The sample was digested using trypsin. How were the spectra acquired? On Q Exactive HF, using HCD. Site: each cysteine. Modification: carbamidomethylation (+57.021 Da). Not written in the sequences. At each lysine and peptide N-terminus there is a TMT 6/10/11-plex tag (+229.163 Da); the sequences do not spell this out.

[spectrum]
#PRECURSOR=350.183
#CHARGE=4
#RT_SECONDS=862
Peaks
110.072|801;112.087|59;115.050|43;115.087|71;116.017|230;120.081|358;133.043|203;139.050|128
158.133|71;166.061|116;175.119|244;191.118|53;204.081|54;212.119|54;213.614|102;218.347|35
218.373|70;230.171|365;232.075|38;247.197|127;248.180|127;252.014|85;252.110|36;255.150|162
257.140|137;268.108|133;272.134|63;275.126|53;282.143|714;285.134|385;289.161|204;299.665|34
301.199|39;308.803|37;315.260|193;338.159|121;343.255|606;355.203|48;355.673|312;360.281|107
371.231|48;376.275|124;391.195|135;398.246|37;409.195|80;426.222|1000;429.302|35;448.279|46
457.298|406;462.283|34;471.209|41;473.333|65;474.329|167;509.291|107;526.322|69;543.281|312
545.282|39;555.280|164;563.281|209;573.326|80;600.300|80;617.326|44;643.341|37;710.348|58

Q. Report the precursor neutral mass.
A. 1396.703 Da. Working: subtract the proton mass 1.00728 from the m/z, then multiply by 4.

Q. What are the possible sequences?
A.
#1 LNCAFHHNR (high)

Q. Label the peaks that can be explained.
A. 110.072 -> imm. H; 112.087 -> imm. R-17; 120.081 -> imm. F; 133.043 -> imm. C(cam); 175.119 -> y1; 204.081 -> internal CA-28; 213.614 -> y3(2+); 230.171 -> tag ion; 232.075 -> internal CA; 252.110 -> internal HN; 257.140 -> internal FH-28; 272.134 -> y2-17; 275.126 -> internal HH; 282.143 -> y4(2+); 285.134 -> internal FH; 289.161 -> y2; 315.260 -> a1; 343.255 -> b1; 391.195 -> y6(2+); 409.195 -> y3-17; 426.222 -> y3; 429.302 -> a2; 457.298 -> b2; 471.209 -> y7(2+); 555.280 -> b7(2+); 563.281 -> y4; 600.300 -> b3-17; 617.326 -> b3; 710.348 -> y5

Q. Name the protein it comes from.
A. C3H1-type domain-containing protein (Zc3h11a, A0ABK0LL44), residues 78 to 86 (shared; other genes: 1).

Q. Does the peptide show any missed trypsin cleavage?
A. None present.

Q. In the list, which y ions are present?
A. y1, y2, y3, y4, y5, y6 and y7.